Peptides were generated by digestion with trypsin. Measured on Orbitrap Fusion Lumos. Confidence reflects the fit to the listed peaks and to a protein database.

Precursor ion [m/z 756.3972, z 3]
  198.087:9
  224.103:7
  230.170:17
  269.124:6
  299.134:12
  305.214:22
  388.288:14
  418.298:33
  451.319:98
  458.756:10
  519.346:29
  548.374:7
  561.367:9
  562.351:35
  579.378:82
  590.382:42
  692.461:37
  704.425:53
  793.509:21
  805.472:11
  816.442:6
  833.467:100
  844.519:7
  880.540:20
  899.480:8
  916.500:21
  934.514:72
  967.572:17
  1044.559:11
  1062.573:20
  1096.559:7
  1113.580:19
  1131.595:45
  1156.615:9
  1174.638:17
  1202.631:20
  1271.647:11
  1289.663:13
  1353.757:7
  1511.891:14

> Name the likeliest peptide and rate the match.
[TMTpro]-LTANETQS[Phospho]ASSTLQK[TMTpro], probable

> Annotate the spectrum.
305.214 is tag ion | 418.298 is b1+ | 451.319 is y1+ | 519.346 is b2+ | 561.367 is y2-H2O+ | 562.351 is y2-NH3+ | 579.378 is y2+ | 590.382 is b3+ | 692.461 is y3+ | 704.425 is b4+ | 793.509 is y4+ | 805.472 is a5+ | 816.442 is b5-NH3+ | 833.467 is b5+ | 880.540 is y5+ | 916.500 is b6-H2O+ | 934.514 is b6+ | 967.572 is y6+ | 1044.559 is b7-H2O+ | 1062.573 is b7+ | 1131.595 is b8-H3PO4+ | 1202.631 is b9-H3PO4+ | 1289.663 is b10-H3PO4+

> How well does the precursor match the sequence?
We calculate m/z 756.3974, so the error is -0.2 ppm.

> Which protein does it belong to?
non-specific serine/threonine protein kinase (mKIAA0687, Q6ZQ68), residues 851 to 865; the same sequence is also encoded elsewhere (other genes: 1).